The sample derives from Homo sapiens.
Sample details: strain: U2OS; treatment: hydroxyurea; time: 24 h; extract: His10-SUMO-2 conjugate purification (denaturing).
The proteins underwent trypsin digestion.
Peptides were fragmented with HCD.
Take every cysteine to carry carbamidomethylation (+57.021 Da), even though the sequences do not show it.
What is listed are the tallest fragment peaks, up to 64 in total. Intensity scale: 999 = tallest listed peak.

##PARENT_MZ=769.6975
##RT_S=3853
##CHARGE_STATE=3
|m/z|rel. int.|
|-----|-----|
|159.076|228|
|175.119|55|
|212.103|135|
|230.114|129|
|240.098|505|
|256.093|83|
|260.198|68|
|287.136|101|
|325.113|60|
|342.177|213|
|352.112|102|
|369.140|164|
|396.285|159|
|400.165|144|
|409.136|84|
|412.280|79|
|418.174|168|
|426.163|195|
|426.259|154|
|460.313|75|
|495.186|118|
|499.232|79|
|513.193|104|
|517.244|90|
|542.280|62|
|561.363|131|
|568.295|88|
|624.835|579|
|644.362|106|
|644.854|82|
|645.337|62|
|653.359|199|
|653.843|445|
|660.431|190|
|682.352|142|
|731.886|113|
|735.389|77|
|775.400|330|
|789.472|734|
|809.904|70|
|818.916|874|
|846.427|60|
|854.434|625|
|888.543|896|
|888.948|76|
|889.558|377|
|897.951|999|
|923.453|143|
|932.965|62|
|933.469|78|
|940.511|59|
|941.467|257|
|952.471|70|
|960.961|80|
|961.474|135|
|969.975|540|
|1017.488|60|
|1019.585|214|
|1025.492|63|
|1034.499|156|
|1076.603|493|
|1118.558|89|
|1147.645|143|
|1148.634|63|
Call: (pyro)-QQEGSSASSVDLGQMFINNRR
Probability: 99%
Elemental formula: C94H151N31O35S
Precursor mass error: -0.1 ppm
From protein: MAX gene-associated protein (MGA, Q8IWI9)
Position in protein: 2547-2567
Order not shown by the fragments: Q1-Q2, G13-R20
Annotated peaks: int SA 159.076, y_1 175.119, a_2 212.103, b_2 240.098, int INN 342.177, b_3-NH3 352.112, b_3 369.140, b_4-NH3 409.136, b_4 426.163, b_5-H2O 495.186, b_5 513.193, y_4-NH3 542.280, y_9²⁺ 568.295, y_10²⁺ 624.835, y_11²⁺ 682.352, y_12²⁺ 731.886, y_13²⁺ 775.400, y_14-H2O²⁺ 809.904, y_14²⁺ 818.916, y_15²⁺ 854.434, y_16-H2O²⁺ 888.948, y_16²⁺ 897.951, y_7-NH3 933.469, y_17²⁺ 941.467, y_18-NH3²⁺ 961.474, y_18²⁺ 969.975, y_19-H2O²⁺ 1025.492, y_19²⁺ 1034.499, y_9-NH3 1118.558